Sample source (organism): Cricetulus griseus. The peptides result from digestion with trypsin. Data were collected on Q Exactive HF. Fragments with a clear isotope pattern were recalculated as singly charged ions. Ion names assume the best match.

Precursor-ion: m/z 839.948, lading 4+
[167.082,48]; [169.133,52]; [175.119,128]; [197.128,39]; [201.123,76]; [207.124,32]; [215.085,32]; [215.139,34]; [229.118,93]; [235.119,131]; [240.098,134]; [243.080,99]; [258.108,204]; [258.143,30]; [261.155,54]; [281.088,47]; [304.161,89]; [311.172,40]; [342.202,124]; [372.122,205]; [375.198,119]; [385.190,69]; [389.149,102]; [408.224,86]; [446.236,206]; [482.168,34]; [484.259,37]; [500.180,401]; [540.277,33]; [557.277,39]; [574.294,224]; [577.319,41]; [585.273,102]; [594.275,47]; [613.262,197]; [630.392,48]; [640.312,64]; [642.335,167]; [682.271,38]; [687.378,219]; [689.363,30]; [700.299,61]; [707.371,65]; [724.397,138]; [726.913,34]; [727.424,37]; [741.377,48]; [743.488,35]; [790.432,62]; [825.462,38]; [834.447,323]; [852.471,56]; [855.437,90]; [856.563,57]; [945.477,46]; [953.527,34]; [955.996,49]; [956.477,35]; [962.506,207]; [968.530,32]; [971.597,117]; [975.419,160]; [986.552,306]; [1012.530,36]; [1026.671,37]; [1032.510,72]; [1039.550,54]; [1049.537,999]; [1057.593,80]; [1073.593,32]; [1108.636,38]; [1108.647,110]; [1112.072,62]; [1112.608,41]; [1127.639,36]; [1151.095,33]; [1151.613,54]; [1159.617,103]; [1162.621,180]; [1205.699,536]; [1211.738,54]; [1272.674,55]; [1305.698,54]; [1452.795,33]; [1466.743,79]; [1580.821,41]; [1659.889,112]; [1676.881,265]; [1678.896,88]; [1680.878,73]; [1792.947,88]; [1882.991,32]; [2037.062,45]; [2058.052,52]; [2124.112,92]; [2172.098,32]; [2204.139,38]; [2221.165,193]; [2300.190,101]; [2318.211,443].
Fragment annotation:
- y_2, 261.16
- y_3, 408.22
- y_5, 642.34
- y_7, 852.47
- y_12, 1452.80
- y_12 2+, 726.91
- y_15, 1792.95
- y_16 2+, 953.53
- y_17, 2037.06
- y_18, 2124.11
- y_19, 2221.17
- y_20, 2318.21
- y_20 2+, 1159.62
- b_6, 540.28
- b_8, 724.40
- b_9, 855.44
- b_10, 968.53
- b_11, 1039.55
- b_17, 1678.90
- y_19-NH3, 2204.14
- y_20-H2O, 2300.19
- y_20-NH3 2+, 1151.10
- b_8-NH3, 707.37
- b_28-NH3 2+, 1466.74
- int(PPSMLN), 640.31
Candidate: GPVTNAAIMLAPPSMLNPEFRPSLPLPHFNK
How sure: 99%
Modified residues: none
Molecular formula: C154H242N40O40S2
Calculated monoisotopic mass: 3355.7573 Da
Intensity explained: 21%
Backbone bonds with an ion: 16 of 30
Observed mass: 3355.763 Da